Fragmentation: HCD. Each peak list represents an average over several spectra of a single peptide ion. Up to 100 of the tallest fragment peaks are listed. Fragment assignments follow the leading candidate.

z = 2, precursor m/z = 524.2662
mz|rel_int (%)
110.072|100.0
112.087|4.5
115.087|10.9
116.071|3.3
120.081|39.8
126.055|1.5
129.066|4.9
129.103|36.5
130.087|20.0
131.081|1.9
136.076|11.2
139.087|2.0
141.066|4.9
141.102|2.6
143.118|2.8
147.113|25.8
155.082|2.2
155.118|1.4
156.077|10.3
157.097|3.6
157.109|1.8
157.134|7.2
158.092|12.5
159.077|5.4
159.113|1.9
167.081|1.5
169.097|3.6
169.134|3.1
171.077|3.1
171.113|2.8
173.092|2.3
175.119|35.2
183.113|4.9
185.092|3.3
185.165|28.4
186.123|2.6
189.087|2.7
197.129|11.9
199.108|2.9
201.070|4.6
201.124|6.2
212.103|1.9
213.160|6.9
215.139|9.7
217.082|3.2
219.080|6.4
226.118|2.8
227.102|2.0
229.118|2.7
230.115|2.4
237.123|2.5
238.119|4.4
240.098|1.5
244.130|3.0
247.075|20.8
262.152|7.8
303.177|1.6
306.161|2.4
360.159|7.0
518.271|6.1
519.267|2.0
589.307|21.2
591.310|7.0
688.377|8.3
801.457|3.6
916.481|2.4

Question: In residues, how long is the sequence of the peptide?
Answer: The peptide has 9 residues.

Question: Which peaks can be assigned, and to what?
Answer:
- y(1), 175.119
- y(2), 303.177
- y(4), 518.271
- y(5), 589.307
- y(6), 688.377
- y(7), 801.457
- y(8), 916.481
- b(2), 247.075
- b(3), 360.159
- y(1)-H2O, 157.109
- y(1)-NH3, 158.092
- a(2), 219.080
- immonium R-NH3, 112.087
- y(4) 13C, 519.267

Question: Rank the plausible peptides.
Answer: MDLVASQQR
Probability: 99%

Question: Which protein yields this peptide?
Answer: Miniconductance mechanosensitive channel MscM (mscM, P39285), residues 279 to 287.